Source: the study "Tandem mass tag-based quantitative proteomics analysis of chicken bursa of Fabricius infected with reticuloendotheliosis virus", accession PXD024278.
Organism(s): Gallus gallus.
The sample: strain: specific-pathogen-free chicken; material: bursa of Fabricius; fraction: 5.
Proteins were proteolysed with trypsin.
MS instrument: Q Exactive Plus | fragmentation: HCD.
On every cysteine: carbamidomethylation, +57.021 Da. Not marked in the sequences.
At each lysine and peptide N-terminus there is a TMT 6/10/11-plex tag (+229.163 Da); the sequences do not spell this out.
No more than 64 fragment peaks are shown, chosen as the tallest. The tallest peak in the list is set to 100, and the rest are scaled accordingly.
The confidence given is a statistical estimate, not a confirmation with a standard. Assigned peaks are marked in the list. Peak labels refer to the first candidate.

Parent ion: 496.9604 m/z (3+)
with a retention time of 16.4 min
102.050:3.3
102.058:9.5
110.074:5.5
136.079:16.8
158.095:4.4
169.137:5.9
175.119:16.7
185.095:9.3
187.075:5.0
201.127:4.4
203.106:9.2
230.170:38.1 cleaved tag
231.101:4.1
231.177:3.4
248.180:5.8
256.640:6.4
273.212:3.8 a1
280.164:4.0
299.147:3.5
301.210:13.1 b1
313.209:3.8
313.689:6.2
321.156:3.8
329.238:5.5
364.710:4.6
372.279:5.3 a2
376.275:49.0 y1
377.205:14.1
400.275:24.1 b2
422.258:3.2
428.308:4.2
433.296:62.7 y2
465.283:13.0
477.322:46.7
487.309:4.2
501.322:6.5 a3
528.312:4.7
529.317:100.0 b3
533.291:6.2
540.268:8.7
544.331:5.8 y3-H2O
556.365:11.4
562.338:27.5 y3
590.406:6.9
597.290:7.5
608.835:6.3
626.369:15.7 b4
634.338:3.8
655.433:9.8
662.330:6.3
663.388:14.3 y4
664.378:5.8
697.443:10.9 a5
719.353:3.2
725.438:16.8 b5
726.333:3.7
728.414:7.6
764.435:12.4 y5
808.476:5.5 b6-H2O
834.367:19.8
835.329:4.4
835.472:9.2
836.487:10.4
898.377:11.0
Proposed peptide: AVEPVTTEGK
Confidence: 99%
Modifications: only the fixed ones | Molecular formula: C60[13C]8H115N13[15N]2O21 | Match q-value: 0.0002 | Neutral mass: 1487.859 Da